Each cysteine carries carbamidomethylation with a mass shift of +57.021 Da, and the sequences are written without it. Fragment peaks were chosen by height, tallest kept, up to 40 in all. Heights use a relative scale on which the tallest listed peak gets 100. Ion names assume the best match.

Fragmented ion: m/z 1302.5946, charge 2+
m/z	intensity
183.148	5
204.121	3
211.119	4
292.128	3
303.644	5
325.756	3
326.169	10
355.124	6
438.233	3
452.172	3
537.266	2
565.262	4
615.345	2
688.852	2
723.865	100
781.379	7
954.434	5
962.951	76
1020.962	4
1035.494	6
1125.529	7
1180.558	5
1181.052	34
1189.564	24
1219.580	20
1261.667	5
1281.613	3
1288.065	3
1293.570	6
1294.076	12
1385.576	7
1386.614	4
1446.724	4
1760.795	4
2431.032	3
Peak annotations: y8 1035.494, y10 1219.580, y12 1446.724, y12^2+ 723.865, y13^2+ 781.379, y16^2+ 962.951, y19^2+ 1125.529, y20^2+ 1189.564, b3 355.124, b4 452.172, b5 565.262, b12 1385.576, y15-NH3 1760.795, y16-NH3^2+ 954.434, y20-H2O^2+ 1180.558, y20-NH3^2+ 1181.052, a5 537.266, precursor-H2O^2+ 1293.570, precursor-NH3^2+ 1294.076, int. YQ 292.128, int. PID 326.169
Best candidate: [Gln->pyro-Glu]-QDQPIDFSEDARPSPCYQLAQR (0.90)
Modifications: cyclisation to pyroglutamate on the N-terminus; Cleavages seen: 9 of 21; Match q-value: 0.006; Protein's organism: Homo sapiens; Neutral mass: 2603.175 Da; Stretches of unproven order: Q1-D2, F7-E9, A11-R12, P13-S14, P15-R22

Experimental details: Species in the dataset: Caenorhabditis elegans and Homo sapiens. Proteins were cut into peptides with trypsin. The spectra come from Q Exactive HF, and fragmentation was by HCD.